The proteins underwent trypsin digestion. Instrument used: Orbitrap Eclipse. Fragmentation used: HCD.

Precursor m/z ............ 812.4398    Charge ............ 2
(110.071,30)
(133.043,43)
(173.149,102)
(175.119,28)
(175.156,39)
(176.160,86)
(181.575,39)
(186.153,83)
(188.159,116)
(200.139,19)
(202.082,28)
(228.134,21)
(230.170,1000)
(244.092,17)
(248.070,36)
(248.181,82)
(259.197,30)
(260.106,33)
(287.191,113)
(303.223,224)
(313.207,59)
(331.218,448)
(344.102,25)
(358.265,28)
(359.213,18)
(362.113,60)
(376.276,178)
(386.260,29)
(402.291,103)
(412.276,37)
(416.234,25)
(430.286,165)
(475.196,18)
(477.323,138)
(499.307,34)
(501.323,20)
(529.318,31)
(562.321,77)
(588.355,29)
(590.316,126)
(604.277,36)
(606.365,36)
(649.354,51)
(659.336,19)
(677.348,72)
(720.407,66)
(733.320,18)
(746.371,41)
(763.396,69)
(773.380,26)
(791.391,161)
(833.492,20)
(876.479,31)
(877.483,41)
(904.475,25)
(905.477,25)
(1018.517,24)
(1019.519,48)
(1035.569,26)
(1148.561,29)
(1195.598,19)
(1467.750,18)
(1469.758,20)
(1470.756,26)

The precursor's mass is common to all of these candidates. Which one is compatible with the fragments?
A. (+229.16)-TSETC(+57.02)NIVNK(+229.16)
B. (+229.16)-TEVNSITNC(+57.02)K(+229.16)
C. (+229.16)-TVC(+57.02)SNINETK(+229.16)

Option: C; peptide: (+229.16)-TVC(+57.02)SNINETK(+229.16). Compare the matched b and y ions: 2 for A, 2 for B and 12 for C.

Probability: 99%
Fragment matches: 133.043 (immonium C(cam)), 200.139 (NI-CO internal), 202.082 (SN internal), 228.134 (NI internal), 230.170 (cleaved tag), 244.092 (NE internal), 248.070 (C(+57.02)S internal), 260.106 (VC(+57.02) internal), 303.223 (a1), 331.218 (b1), 344.102 (C(+57.02)SN-H2O internal), 358.265 (y1-H2O), 362.113 (C(+57.02)SN internal), 376.276 (y1), 402.291 (a2), 412.276 (b2-H2O), 430.286 (b2), 475.196 (C(+57.02)SNI internal), 477.323 (y2), 562.321 (a3), 588.355 (y3-H2O), 590.316 (b3), 606.365 (y3), 649.354 (a4), 659.336 (b4-H2O), 677.348 (b4), 720.407 (y4), 763.396 (a5), 773.380 (b5-H2O), 791.391 (b5), 833.492 (y5), 876.479 (a6), 904.475 (b6), 905.477 (b6 isotope), 1018.517 (b7)